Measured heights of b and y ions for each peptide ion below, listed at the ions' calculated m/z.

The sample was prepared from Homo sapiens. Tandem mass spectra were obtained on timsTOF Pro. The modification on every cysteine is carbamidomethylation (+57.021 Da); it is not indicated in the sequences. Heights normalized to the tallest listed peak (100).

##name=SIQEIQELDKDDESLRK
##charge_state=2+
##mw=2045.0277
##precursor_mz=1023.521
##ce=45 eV
| ProductMz | I(rel) (%) | label |
| --- | --- | --- |
| 416.298 | 47.2 | y3 |
| 458.225 | 48.3 | b4 |
| 503.330 | 89.0 | y4 |
| 571.309 | 100.0 | b5 |
| 632.373 | 58.3 | y5 |
| 699.367 | 78.0 | b6 |
| 747.400 | 75.8 | y6 |
| 828.410 | 13.2 | b7 |
| 862.427 | 24.2 | y7 |
| 990.521 | 49.4 | y8 |
| 1056.521 | 24.2 | b9 |
| 1105.548 | 11.0 | y9 |
| 1218.632 | 12.1 | y10 |
| 1414.670 | 49.4 | b12 |

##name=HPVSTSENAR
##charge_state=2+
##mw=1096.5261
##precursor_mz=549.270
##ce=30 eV
| ProductMz | I(rel) (%) | label |
| --- | --- | --- |
| 235.119 | 59.1 | b2 |
| 246.156 | 100.0 | y2 |
| 360.199 | 64.8 | y3 |
| 489.242 | 78.9 | y4 |
| 738.342 | 53.5 | b7 |
| 960.474 | 46.5 | y9 |

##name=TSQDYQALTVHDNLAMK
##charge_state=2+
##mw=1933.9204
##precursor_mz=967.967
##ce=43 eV
| ProductMz | I(rel) (%) | label |
| --- | --- | --- |
| 278.153 | 35.4 | y2 |
| 317.146 | 92.4 | b3 |
| 349.190 | 78.5 | y3 |
| 432.173 | 77.2 | b4 |
| 462.274 | 100.0 | y4 |
| 576.317 | 84.8 | y5 |
| 595.236 | 64.6 | b5 |
| 691.344 | 32.9 | y6 |
| 723.294 | 81.0 | b6 |
| 794.332 | 50.6 | b7 |
| 828.403 | 59.5 | y7 |
| 907.416 | 31.6 | b8 |
| 927.472 | 30.4 | y8 |
| 1028.519 | 49.4 | y9 |
| 1107.532 | 75.9 | b10 |
| 1141.603 | 45.6 | y10 |
| 1212.641 | 32.9 | y11 |
| 1340.699 | 82.3 | y12 |
| 1586.745 | 12.7 | b14 |
| 1618.789 | 12.7 | y14 |

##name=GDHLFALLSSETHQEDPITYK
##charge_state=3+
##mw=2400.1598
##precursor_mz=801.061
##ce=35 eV
| ProductMz | I(rel) (%) | label |
| --- | --- | --- |
| 310.115 | 100.0 | b3 |
| 310.176 | 6.2 | y2 |
| 411.224 | 82.0 | y3 |
| 423.199 | 93.3 | b4 |
| 433.219 | 13.5 | y7²⁺ |
| 477.756 | 47.2 | b9²⁺ |
| 521.272 | 21.9 | b10²⁺ |
| 565.777 | 51.1 | y9²⁺ |
| 570.267 | 23.6 | b5 |
| 585.793 | 14.1 | b11²⁺ |
| 616.301 | 50.0 | y10²⁺ |
| 621.361 | 27.5 | y5 |
| 641.304 | 13.5 | b6 |
| 704.846 | 18.5 | b13²⁺ |
| 736.388 | 11.8 | y6 |
| 754.388 | 12.4 | b7 |
| 767.855 | 20.8 | y13²⁺ |
| 768.876 | 14.6 | b14²⁺ |
| 824.397 | 21.4 | y14²⁺ |
| 833.397 | 19.7 | b15²⁺ |
| 865.430 | 11.8 | y7 |
| 867.472 | 12.4 | b8 |
| 880.939 | 18.5 | y15²⁺ |
| 890.910 | 54.0 | b16²⁺ |
| 916.457 | 54.5 | y16²⁺ |
| 939.437 | 43.3 | b17²⁺ |
| 989.991 | 24.7 | y17²⁺ |
| 1041.536 | 7.3 | b10 |
| 1046.503 | 18.5 | b19²⁺ |
| 1046.533 | 37.6 | y18²⁺ |
| 1130.548 | 5.6 | y9 |
| 1231.595 | 6.7 | y10 |
| 1271.627 | 27.0 | b12 |
| 1360.638 | 15.2 | y11 |

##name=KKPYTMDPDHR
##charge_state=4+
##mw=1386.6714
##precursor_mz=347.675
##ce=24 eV
| ProductMz | I(rel) (%) | label |
| --- | --- | --- |
| 257.197 | 5.0 | b2 |
| 262.632 | 19.8 | y4²⁺ |
| 312.178 | 100.0 | y2 |
| 427.205 | 21.4 | y3 |
| 524.258 | 96.2 | y4 |
| 618.361 | 8.4 | b5 |
| 639.284 | 19.1 | y5 |
| 770.325 | 8.4 | y6 |
| 871.373 | 12.6 | y7 |

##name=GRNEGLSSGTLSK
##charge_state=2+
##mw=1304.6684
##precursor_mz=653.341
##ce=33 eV
| ProductMz | I(rel) (%) | label |
| --- | --- | --- |
| 234.145 | 100.0 | y2 |
| 347.229 | 48.8 | y3 |
| 448.277 | 17.5 | y4 |
| 457.215 | 73.7 | b4 |
| 505.298 | 72.5 | y5 |
| 514.237 | 27.5 | b5 |
| 592.330 | 28.8 | y6 |
| 627.321 | 13.7 | b6 |
| 679.362 | 45.0 | y7 |
| 714.353 | 63.8 | b7 |
| 801.385 | 72.5 | b8 |
| 849.468 | 70.0 | y9 |
| 858.406 | 12.5 | b9 |
| 959.454 | 13.7 | b10 |
| 978.510 | 37.5 | y10 |
| 1072.538 | 27.5 | b11 |
| 1092.553 | 27.5 | y11 |
| 1159.570 | 31.2 | b12 |

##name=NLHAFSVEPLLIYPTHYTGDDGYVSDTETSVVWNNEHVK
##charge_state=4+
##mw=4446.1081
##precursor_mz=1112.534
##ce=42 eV
| ProductMz | I(rel) (%) | label |
| --- | --- | --- |
| 365.193 | 38.1 | b3 |
| 449.725 | 53.6 | b8²⁺ |
| 554.793 | 59.5 | b10²⁺ |
| 562.796 | 34.5 | y9²⁺ |
| 583.299 | 28.6 | b5 |
| 611.335 | 100.0 | b11²⁺ |
| 656.836 | 67.9 | y11²⁺ |
| 667.877 | 54.8 | b12²⁺ |
| 740.369 | 52.4 | y6 |
| 769.399 | 25.0 | b7 |
| 898.442 | 52.4 | b8 |
| 922.445 | 11.9 | y16²⁺ |
| 926.448 | 13.1 | y7 |
| 1025.516 | 41.7 | y8 |
| 1032.487 | 69.0 | y18²⁺ |
| 1108.579 | 13.1 | b10 |
| 1211.617 | 14.3 | y10 |
| 1302.624 | 13.1 | b23²⁺ |
| 1308.080 | 11.9 | y23²⁺ |
| 1312.664 | 50.0 | y11 |
| 1352.158 | 11.9 | b24²⁺ |
| 1568.233 | 26.2 | b28²⁺ |

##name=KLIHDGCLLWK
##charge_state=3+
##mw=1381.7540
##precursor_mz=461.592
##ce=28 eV
| ProductMz | I(rel) (%) | label |
| --- | --- | --- |
| 242.186 | 100.0 | b2 |
| 332.692 | 51.4 | b6²⁺ |
| 333.192 | 58.1 | y2 |
| 355.270 | 68.6 | b3 |
| 412.708 | 39.0 | b7²⁺ |
| 446.276 | 25.7 | y3 |
| 492.329 | 60.9 | b4 |
| 514.753 | 53.3 | y8²⁺ |
| 559.360 | 51.4 | y4 |
| 571.295 | 45.7 | y9²⁺ |
| 607.356 | 57.1 | b5 |
| 627.837 | 57.1 | y10²⁺ |
| 664.378 | 9.5 | b6 |
| 776.412 | 45.7 | y6 |
| 824.408 | 22.9 | b7 |
| 891.439 | 36.2 | y7 |
| 937.492 | 11.4 | b8 |
| 1028.498 | 10.5 | y8 |

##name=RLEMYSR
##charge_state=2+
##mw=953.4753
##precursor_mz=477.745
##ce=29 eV
| ProductMz | I(rel) (%) | label |
| --- | --- | --- |
| 262.151 | 83.3 | y2 |
| 399.235 | 100.0 | b3 |
| 425.214 | 23.3 | y3 |
| 530.276 | 58.9 | b4 |
| 556.255 | 74.5 | y4 |
| 685.297 | 45.6 | y5 |
| 693.339 | 23.3 | b5 |
| 780.371 | 55.6 | b6 |
| 798.381 | 53.3 | y6 |